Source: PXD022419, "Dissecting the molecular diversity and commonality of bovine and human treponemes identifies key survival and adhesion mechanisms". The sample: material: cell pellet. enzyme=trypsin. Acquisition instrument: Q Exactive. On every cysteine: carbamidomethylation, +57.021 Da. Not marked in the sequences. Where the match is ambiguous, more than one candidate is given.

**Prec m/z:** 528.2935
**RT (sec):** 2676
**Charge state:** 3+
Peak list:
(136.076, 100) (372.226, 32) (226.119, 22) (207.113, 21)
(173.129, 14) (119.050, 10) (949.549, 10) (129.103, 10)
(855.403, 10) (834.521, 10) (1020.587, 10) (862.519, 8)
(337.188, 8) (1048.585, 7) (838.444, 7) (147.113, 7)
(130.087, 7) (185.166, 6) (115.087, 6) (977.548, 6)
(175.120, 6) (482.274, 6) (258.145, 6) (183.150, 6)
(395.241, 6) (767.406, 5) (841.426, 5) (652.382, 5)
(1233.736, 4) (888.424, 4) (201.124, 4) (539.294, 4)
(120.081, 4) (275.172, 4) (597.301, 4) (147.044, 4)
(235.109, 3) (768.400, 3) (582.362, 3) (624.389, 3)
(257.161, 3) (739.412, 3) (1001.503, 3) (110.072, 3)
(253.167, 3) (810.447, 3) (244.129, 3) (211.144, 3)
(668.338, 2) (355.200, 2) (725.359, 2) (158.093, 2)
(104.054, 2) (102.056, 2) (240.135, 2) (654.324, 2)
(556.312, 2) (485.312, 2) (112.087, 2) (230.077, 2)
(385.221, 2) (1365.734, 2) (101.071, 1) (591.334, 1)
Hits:
1. YADIRPDGLPLPQK (high, 99%)
PTMs: none; Molecular formula: C72H115N19O21; Calculated monoisotopic mass: 1581.8515 Da; Precursor error: +4.5 ppm; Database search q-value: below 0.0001; Protein: DUF4015 domain-containing protein (HMPREF9195_00373, A0AA87NNQ7); Protein positions: 661-674; Measured neutral mass: 1581.859 Da; Residues whose order the peaks leave open: Y1-A2, I4-G8
Assigned peaks: immonium Q = 101.071; immonium R-NH3 = 112.087; y1-H2O = 129.103; y1-NH3 = 130.087; immonium Y = 136.076; y1 = 147.113; internal-LP-CO = 183.150; a2 = 207.113; internal-LP = 211.144; internal-PQ = 226.119; b2 = 235.109; y2-H2O = 257.161; y2-NH3 = 258.145; y2 = 275.172; y3-NH3 = 355.200; y3 = 372.226; internal-DIR = 385.221; internal-DIRP = 482.274; y4 = 485.312; y5 = 582.362; b8 = 888.424; b9 = 1001.503; y11 = 1233.736